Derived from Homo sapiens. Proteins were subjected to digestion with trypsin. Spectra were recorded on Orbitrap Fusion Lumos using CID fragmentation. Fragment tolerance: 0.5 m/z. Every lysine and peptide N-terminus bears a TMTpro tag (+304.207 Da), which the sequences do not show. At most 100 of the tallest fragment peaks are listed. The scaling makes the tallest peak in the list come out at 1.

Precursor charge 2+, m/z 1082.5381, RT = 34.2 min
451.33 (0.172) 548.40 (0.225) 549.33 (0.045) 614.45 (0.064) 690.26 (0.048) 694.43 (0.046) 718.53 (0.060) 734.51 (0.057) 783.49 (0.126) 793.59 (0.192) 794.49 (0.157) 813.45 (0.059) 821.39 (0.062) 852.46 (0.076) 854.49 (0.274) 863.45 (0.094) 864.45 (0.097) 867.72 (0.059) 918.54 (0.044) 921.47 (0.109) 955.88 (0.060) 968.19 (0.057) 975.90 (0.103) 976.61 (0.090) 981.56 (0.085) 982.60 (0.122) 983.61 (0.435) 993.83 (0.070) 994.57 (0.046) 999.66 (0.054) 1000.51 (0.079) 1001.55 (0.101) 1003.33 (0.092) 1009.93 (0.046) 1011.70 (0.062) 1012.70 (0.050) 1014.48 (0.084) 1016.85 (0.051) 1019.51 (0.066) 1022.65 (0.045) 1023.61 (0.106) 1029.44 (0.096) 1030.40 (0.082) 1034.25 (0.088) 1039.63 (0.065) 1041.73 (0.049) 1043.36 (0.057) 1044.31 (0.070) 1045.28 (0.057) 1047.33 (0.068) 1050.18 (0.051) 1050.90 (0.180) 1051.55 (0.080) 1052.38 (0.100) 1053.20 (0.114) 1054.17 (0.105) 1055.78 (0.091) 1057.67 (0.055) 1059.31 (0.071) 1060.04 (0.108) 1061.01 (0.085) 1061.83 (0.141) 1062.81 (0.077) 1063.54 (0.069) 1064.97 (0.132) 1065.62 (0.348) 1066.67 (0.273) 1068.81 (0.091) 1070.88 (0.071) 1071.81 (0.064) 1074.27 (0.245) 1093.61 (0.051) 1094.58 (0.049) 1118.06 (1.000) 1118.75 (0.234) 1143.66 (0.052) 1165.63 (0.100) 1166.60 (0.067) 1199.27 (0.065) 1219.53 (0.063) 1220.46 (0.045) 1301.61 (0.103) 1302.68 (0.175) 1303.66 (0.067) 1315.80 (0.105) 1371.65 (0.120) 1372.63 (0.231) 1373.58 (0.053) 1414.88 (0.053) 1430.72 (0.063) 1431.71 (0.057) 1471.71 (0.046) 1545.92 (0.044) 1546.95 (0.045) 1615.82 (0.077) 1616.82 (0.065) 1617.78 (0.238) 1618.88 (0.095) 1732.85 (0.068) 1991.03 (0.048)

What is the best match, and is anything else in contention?
#1 QDWEHAANDVSFATIR (0.99)

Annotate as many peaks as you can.
983.61 b5-NH3+, 548.40 b2+, 793.59 y7+, 982.60 b5-H2O+, 1371.65 b9+, 1301.61 y12+, 863.45 b4+, 1000.51 b5+, 1430.72 y13+, 1431.71 y13+ iso1, 734.51 b3+, 1093.61 y10+, 694.43 y6+, 549.33 b2+ iso1, 1022.65 y9+

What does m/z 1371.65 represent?
The peak at m/z 1371.65 is the ion b9+, which here means the first 9 residues (QDWEHAAND), charge 1+.

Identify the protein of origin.
Signal transducer and activator of transcription 1-alpha/beta (STAT1, P42224), residues 41 to 56.

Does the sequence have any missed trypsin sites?
No site was missed.

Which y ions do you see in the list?
y6, y7, y9, y10, y12 and y13.